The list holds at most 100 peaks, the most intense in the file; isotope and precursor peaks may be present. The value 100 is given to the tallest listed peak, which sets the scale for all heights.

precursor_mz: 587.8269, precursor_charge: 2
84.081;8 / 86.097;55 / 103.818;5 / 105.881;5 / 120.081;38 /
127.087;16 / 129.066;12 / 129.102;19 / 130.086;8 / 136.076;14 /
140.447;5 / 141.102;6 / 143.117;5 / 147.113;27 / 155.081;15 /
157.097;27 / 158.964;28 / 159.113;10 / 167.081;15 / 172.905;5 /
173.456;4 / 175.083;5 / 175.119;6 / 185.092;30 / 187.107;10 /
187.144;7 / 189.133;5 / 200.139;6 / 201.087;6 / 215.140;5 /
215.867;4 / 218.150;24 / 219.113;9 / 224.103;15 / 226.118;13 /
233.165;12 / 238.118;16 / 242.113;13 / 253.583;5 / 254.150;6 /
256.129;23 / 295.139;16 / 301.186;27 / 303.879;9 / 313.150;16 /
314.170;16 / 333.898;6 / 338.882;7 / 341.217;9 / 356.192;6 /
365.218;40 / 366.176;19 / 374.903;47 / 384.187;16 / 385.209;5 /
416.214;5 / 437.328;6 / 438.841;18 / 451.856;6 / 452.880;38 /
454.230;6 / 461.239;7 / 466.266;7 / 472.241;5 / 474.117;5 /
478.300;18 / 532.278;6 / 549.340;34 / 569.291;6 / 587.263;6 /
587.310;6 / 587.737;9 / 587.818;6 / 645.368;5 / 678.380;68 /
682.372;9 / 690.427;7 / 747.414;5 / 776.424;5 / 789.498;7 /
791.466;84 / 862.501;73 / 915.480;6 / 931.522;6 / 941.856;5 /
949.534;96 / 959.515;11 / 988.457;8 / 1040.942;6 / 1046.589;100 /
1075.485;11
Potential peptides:
* AGPSAIEALFAK | 0.99
Modifications: none; Explained intensity: 69%; Backbone bonds with an ion: 10 of 11; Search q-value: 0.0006; Protein match: ABC uptake transporter, substrate-binding protein (NVIE_024150, A0A060HND3); Taxon: Nitrososphaera viennensis; Neutral mass: 1173.639 Da; Peptide ends: one end was not made by the enzyme; Residues the ladder does not order: A1-G2
Annotated peaks: 147.113 is y1, 218.150 is y2, 365.218 is y3, 478.300 is y4, 549.340 is y5, 678.380 is y6, 791.466 is y7, 862.501 is y8, 949.534 is y9, 1046.589 is y10, 129.066 is b2, 226.118 is b3, 313.150 is b4, 384.187 is b5, 129.102 is y1-H2O, 130.086 is y1-NH3, 200.139 is y2-H2O, 931.522 is y9-H2O, 466.266 is y9-H2O++, 295.139 is b4-H2O, 366.176 is b5-H2O, 356.192 is a5, 127.087 is internal GP-CO, 155.081 is internal GP, 157.097 is internal PS-CO, 167.081 is internal PS-H2O, 185.092 is internal PS, 201.087 is internal EA, 219.113 is internal FA, 224.103 is internal GPS-H2O, 238.118 is internal PSA-H2O, 242.113 is internal GPS, 256.129 is internal PSA, 314.170 is internal AIE, 385.209 is internal AIEA, 461.239 is internal EALF, 569.291 is internal PSAIEA, 84.081 is immonium K-NH3, 86.097 is immonium L/I, 120.081 is immonium F

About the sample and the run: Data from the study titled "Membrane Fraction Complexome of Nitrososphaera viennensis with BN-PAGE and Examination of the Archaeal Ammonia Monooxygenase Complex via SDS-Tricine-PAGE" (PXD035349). Material from Nitrososphaera viennensis EN76 was analysed. Conditions of this sample: strain: EN76; material: membrane fraction; medium: freshwater medium with ammonium chloride and pyruvate; setting: continuous bioreactor culture; extract: n-dodecyl-beta-D-maltoside solubilised membrane proteins, gel bands. Digestion: trypsin. Instrument = Q Exactive HF. The software merged each recognised isotope cluster into one peak at charge 1.